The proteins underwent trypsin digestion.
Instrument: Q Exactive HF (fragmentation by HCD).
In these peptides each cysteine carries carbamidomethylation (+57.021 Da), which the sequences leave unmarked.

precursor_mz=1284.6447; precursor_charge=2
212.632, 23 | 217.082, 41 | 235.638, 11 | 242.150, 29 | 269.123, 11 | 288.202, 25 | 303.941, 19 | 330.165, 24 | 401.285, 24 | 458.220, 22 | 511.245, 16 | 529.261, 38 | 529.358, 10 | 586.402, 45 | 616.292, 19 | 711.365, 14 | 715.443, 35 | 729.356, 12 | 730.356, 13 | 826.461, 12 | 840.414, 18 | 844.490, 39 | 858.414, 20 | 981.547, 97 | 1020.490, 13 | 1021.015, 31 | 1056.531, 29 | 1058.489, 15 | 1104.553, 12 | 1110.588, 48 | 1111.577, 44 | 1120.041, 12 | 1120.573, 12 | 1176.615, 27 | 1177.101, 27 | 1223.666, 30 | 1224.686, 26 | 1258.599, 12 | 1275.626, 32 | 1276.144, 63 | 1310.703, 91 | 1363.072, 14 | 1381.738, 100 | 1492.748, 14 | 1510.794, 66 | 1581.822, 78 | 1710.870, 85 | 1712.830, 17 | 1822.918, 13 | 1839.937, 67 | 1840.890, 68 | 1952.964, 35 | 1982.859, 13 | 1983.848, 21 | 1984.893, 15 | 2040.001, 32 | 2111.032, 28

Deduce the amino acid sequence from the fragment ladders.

Precursor m/z = 1284.6447, charge = 2+, neutral mass = 2567.275 Da.

We read the y series from the C-terminus, starting from water plus a proton (19.018):
y2 288.202: +269.184 = a gap consistent with L/I + R
y3 401.285: +113.083 = L/I
y5 586.402: +185.117 = a gap consistent with G + K
y6 715.443: +129.041 = E
y7 844.490: +129.047 = E
y8 981.547: +137.057 = H
y9 1110.588: +129.041 = E
y10 1223.666: +113.078 = L/I
y11 1310.703: +87.037 = S
y12 1381.738: +71.035 = A
y13 1510.794: +129.056 = E
y14 1581.822: +71.028 = A
y15 1710.870: +129.048 = E
Final y -> MH+: 857.41 = a stretch of undetermined residues

Take a proton (1.007) as the start and read the b series from the N-terminus:
b2 217.082: +216.075 = a gap consistent with D + T, or E + S
b3 330.165: +113.083 = L/I
b4 458.220: +128.055 = Q
b5 529.261: +71.041 = A
b6 616.292: +87.031 = S
b8 858.414: +242.122 = a gap consistent with E + L/I, or K + N
b10 1058.489: +200.075 = a gap consistent with A + E
b ion 1982.859: +924.370 = a stretch of undetermined residues

From these steps alone: {216.075}LQAS{242.122}EAEASLEHEE{185.117}L{269.184}. L is written for L/I.

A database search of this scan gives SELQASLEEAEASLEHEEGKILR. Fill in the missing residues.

216.075 Da is SE, whose residues add up to 216.075.
242.122 Da is LE, whose residues add up to 242.127.
185.117 Da is GK, whose residues add up to 185.116.
269.184 Da is LR, whose residues add up to 269.185.
Calculated mass 2567.271 Da; observed 2567.275 Da.

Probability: 99%
Peaks accounted for: b2 (217.08), int(LQ) (242.15), y2 (288.20), b3 (330.17), y3 (401.29), b4 (458.22), b5-H2O (511.25), b5 (529.26), y5 (586.40), b6 (616.29), b7-H2O (711.37), y6 (715.44), b8-H2O (840.41), y7 (844.49), b8 (858.41), y8 (981.55), b10 (1058.49), y9 (1110.59), y20 2+ (1120.04), y21 2+ (1176.62), y10 (1223.67), b12 (1258.60), precursor-H2O 2+ (1275.63), precursor-NH3 2+ (1276.14), y11 (1310.70), y12 (1381.74), y13-H2O (1492.75), y13 (1510.79), y14 (1581.82), y15 (1710.87), y16-NH3 (1822.92), y16 (1839.94), y17 (1952.96), b18 (1982.86), b18 iso1 (1983.85), y18 (2040.00), y19 (2111.03)